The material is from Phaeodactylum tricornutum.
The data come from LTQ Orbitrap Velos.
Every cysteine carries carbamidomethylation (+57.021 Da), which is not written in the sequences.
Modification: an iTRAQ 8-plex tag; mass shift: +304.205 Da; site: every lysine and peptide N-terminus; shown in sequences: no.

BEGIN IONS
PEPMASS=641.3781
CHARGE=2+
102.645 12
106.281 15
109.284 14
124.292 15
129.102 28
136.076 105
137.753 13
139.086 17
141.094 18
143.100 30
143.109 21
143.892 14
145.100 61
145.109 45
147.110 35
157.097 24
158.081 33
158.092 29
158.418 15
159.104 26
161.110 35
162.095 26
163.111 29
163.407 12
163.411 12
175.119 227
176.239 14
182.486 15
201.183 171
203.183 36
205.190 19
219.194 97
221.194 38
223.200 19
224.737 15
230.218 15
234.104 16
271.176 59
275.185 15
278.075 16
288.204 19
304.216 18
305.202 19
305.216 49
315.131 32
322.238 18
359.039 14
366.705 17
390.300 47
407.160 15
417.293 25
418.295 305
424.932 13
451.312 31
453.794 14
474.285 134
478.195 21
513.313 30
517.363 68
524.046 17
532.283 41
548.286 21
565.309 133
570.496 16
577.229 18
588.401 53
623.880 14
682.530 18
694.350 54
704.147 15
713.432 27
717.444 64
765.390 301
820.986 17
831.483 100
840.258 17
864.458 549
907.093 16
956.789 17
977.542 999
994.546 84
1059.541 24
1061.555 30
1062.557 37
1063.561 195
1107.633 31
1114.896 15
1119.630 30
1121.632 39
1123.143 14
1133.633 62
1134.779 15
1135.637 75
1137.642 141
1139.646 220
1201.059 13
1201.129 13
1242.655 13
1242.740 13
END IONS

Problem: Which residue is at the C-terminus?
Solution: Arginine, i.e. R.

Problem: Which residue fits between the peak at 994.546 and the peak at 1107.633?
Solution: With a residue mass of 113.084, leucine or isoleucine (L/I) matches the gap of 113.087.

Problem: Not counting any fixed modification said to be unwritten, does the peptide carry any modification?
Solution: No, none.

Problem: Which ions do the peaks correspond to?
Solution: 175.119 is y(1) +R; 288.204 is y(2) +L; 565.309 is y(4) +NY; 694.350 is y(5) +E; 765.390 is y(6) +A; 864.458 is y(7) +V; 418.295 is b(1) +L; 517.363 is b(2) +V; 588.401 is b(3) +A; 717.444 is b(4) +E; 831.483 is b(5) +N; 994.546 is b(6) +Y; 1107.633 is b(7) +L; 158.092 is y(1)-NH3; 271.176 is y(2)-NH3; 548.286 is y(4)-NH3; 390.300 is a(1); 315.131 is internal AEN; 407.160 is internal ENY; 478.195 is internal AENY; 136.076 is imm(Y); 305.216 is whole tag

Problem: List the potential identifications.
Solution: LVAENYLR (secure, 99%)

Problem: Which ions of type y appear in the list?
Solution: y1, y2, y4, y5, y6 and y7.

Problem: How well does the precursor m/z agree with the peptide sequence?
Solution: The calculated m/z equals 641.3770; accordingly, the error equals +1.6 ppm.